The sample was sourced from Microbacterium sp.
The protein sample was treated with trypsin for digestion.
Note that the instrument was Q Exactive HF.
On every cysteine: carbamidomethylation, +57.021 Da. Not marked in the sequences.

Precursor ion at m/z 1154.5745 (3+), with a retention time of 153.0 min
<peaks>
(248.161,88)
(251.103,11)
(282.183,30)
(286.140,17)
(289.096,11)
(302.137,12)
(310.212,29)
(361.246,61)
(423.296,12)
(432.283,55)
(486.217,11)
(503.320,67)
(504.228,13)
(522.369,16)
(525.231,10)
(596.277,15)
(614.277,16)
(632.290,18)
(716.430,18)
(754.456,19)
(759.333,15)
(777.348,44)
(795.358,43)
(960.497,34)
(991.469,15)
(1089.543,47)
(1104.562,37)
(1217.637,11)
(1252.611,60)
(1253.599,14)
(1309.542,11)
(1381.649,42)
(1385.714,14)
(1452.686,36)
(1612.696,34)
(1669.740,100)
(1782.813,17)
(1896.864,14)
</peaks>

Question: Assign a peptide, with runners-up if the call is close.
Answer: TTTAEGAYPVLLVSYLIGCAEYEDENVAALTK - almost certain, 99%

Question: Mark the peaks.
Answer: 248.161 = y2, 251.103 = internal-SY, 286.140 = b3-H2O, 289.096 = internal-GCA, 302.137 = internal-TAE, 310.212 = internal-PVL, 361.246 = y3, 423.296 = internal-PVLL, 432.283 = y4, 486.217 = b5-H2O, 503.320 = y5, 504.228 = b5, 522.369 = internal-PVLLV, 614.277 = b7-H2O, 632.290 = b7, 716.430 = y7, 777.348 = b8-H2O, 795.358 = b8, 960.497 = y9, 991.469 = b10, 1089.543 = y10, 1104.562 = b11, 1217.637 = b12, 1252.611 = y11, 1381.649 = y12, 1385.714 = b14-H2O, 1452.686 = y13, 1612.696 = y14, 1669.740 = y15, 1782.813 = y16

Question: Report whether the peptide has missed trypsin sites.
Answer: Zero.

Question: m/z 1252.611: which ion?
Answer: Ion y11 is the peak at m/z 1252.611: the last 11 residues (YEDENVAALTK), charge 1+.